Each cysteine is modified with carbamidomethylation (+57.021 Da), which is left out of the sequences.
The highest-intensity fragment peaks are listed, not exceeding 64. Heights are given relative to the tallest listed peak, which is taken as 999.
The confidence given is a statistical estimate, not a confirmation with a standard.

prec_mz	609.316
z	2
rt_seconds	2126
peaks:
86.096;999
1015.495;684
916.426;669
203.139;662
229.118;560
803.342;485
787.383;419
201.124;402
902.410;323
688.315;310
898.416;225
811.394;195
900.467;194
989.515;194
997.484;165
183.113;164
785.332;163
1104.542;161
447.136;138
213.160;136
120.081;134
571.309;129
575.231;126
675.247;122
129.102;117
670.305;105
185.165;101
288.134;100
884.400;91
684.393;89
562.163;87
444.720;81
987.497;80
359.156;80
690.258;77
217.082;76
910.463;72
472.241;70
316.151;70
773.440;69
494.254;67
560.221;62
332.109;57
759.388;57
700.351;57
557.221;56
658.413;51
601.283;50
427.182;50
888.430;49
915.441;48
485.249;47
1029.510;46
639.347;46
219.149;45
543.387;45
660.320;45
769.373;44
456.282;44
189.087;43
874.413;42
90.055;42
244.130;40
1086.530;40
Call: IN[+0.9840]SEDDKIVLA
Probability: 99%
Molecular formula: C52H88N12O21 | Monoisotopic mass: 1216.6187 Da | Bond coverage: 10 of 10 | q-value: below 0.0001 | Measured neutral mass: 1216.617 Da
Matched peaks:
m/z 86.096: imm. L/I
m/z 1015.495: b9
m/z 916.426: b8
m/z 203.139: y2
m/z 229.118: b2
m/z 803.342: b7
m/z 201.124: a2
m/z 898.416: b8-H2O
m/z 989.515: y9
m/z 997.484: b9-H2O
m/z 785.332: b7-H2O
m/z 1104.542: y10
m/z 447.136: N[+0.9840]SED internal
m/z 213.160: IV internal
m/z 675.247: b6
m/z 185.165: IV-CO internal
m/z 987.497: a9
m/z 359.156: DDK internal
m/z 217.082: SE internal
m/z 472.241: DDKI internal
m/z 316.151: b3
m/z 773.440: y7
m/z 560.221: b5
m/z 332.109: N[+0.9840]SE internal
m/z 658.413: y6
m/z 427.182: b4-H2O
m/z 888.430: a8
m/z 543.387: y5
m/z 456.282: DKIV internal
m/z 189.087: SE-CO internal
m/z 90.055: y1
m/z 244.130: DK internal
m/z 1086.530: y10-H2O

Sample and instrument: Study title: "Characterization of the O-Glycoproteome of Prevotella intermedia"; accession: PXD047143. Species: Prevotella intermedia ATCC 25611 = DSM 20706. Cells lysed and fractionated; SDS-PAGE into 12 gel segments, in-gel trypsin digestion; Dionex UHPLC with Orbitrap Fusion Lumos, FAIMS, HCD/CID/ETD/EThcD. Experimental condition: strain: ATCC 25611. Cleaved with trypsin. The data come from Orbitrap Fusion Lumos.